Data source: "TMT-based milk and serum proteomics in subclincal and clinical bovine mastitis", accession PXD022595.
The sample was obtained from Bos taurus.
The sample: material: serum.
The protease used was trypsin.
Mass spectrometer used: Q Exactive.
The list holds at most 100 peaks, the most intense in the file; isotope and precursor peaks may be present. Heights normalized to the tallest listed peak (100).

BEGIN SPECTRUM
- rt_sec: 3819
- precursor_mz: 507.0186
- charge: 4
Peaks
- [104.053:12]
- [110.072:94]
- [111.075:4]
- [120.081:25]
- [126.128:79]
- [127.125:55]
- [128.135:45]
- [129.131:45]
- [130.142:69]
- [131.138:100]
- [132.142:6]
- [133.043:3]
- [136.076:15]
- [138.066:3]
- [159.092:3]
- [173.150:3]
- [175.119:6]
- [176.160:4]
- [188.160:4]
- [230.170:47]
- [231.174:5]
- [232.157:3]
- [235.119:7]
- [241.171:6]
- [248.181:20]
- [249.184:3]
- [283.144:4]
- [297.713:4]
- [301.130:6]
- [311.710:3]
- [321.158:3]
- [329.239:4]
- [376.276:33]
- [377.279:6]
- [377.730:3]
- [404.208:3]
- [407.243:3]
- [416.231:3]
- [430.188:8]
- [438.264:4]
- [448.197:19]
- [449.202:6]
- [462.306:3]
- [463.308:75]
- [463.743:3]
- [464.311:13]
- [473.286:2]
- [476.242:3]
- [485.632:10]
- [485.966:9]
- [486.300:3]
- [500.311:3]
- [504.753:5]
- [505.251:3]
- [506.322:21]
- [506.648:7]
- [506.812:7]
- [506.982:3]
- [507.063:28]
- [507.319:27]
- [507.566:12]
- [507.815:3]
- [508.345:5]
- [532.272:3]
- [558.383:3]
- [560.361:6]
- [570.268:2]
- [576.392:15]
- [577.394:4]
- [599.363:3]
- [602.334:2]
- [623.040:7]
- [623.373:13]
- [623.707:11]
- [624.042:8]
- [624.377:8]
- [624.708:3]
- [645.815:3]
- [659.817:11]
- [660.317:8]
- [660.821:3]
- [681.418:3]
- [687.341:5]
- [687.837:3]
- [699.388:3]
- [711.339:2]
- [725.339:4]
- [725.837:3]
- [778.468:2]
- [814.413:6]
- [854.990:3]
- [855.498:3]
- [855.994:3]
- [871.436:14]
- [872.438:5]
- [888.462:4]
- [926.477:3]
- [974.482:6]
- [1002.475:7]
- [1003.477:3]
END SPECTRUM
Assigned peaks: 376.276 is y(1) +K[+229.1629], 463.308 is y(2) +S, 232.157 is y(2)++, 576.392 is y(3) +L, 448.197 is b(3) +FYH, 659.817 is b(9)++, 725.339 is b(10)++ +M, 558.383 is y(3)-H2O, 430.188 is b(3)-H2O, 283.144 is a(2), 235.119 is internal HP, 301.130 is internal YH, 602.334 is internal DK[+229.1629]E, 699.388 is internal PDK[+229.1629]E, 814.413 is internal PDK[+229.1629]ED, 871.436 is internal PDK[+229.1629]EDG, 104.053 is imm. M, 110.072 is imm. H, 120.081 is imm. F, 136.076 is imm. Y, 230.170 is cleaved tag, 126.128 is tag reporter, 127.125 is tag reporter, 128.135 is tag reporter, 129.131 is tag reporter, 130.142 is tag reporter, 131.138 is tag reporter, 111.075 is imm. H isotope, 132.142 is tag reporter isotope, 231.174 is cleaved tag isotope, 377.279 is y(1) isotope, 449.202 is b(3) isotope, 464.311 is y(2) isotope, 577.394 is y(3) isotope, 660.317 is b(9)++ isotope, 660.821 is b(9)++ 2nd isotope, 725.837 is b(10)++ isotope, 872.438 is internal PDK[+229.1629]EDG isotope
Suggested sequence: FYHPDK[+229.1629]EDGMLSK[+229.1629] (confidence 99%)
Modified residues: a TMT 6/10/11-plex tag on K6 and a TMT 6/10/11-plex tag on K13; Formula: C86[13C]8H143N19[15N]2O26S; Monoisotopic mass: 2024.0443 Da; Cleavages seen: 5 of 12; From protein: Complement C3 (C3, Q2UVX4); Location: 1490-1502; Stretches of unproven order: F1-H3, P4-G9